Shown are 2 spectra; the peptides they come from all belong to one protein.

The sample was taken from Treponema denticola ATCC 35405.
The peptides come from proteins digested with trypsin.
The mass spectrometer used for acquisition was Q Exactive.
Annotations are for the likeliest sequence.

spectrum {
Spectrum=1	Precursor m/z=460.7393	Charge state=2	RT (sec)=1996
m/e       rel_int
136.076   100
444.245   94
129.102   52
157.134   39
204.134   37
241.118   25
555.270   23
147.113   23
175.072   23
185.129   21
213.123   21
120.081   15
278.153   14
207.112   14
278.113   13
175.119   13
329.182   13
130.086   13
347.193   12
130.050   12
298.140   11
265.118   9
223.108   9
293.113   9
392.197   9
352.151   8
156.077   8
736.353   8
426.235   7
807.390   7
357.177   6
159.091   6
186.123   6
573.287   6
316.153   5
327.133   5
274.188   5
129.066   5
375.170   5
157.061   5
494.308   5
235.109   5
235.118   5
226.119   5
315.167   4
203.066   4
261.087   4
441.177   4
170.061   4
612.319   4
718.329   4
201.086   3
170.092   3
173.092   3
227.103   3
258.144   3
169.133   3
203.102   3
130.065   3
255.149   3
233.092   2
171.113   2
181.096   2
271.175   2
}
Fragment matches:
* 147.113 = y1
* 204.134 = y2
* 347.193 = y3
* 444.245 = y4
* 573.287 = y5
* 736.353 = y6
* 807.390 = y7
* 185.129 = b2
* 129.102 = y1-H2O
* 130.086 = y1-NH3
* 186.123 = y2-H2O
* 329.182 = y3-H2O
* 426.235 = y4-H2O
* 157.134 = a2
* 173.092 = internal E[Methyl]G-CO
* 201.086 = internal E[Methyl]G
* 207.112 = internal AY-CO
* 213.123 = internal PE[Methyl]-CO
* 223.108 = internal PE[Methyl]-H2O
* 227.103 = internal EP
* 235.109 = internal AY
* 241.118 = internal PE[Methyl]
* 265.118 = internal YE-CO
* 293.113 = internal YE
* 298.140 = internal PE[Methyl]G
* 136.076 = immonium Y
Peptide: IAYEPE[Methyl]GK (probable)

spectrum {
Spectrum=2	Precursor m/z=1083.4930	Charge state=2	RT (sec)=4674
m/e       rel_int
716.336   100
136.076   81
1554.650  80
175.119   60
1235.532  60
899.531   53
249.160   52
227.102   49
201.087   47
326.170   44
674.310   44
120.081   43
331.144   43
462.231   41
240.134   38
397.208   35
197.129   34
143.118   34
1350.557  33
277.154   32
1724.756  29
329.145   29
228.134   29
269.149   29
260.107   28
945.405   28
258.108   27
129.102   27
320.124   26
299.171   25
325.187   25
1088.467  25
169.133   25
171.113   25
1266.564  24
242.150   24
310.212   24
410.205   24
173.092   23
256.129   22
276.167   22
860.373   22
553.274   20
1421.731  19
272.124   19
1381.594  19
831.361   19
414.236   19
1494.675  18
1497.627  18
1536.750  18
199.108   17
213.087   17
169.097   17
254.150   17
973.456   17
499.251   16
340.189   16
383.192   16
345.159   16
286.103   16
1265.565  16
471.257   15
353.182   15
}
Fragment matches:
* 175.119 = y1
* 276.167 = y2
* 553.274 = y4
* 716.336 = y5
* 831.361 = y6
* 945.405 = y7
* 1088.467 = y8
* 1235.532 = y9
* 1350.557 = y10
* 1497.627 = y11
* 1554.650 = y12
* 1724.756 = y14
* 201.087 = b2
* 272.124 = b3
* 329.145 = b4
* 499.251 = b6
* 173.092 = a2
* 471.257 = a6
* 228.134 = internal GLG
* 242.150 = internal AGL
* 258.108 = internal EAG
* 299.171 = internal AGLG
* 320.124 = internal GFD
* 120.081 = immonium F
* 136.076 = immonium Y
Peptide: AEAGLGIGFDFE[Methyl]NDYNYTR (probable)

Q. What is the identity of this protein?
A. Outer membrane protein beta-barrel domain-containing protein (TDE_2508, Q73JV3).

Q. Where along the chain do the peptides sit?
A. IAYEPEGK (276-283), AEAGLGIGFDFENDYNYTR (288-306).

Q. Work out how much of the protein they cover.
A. 27 of its 455 residues (6%).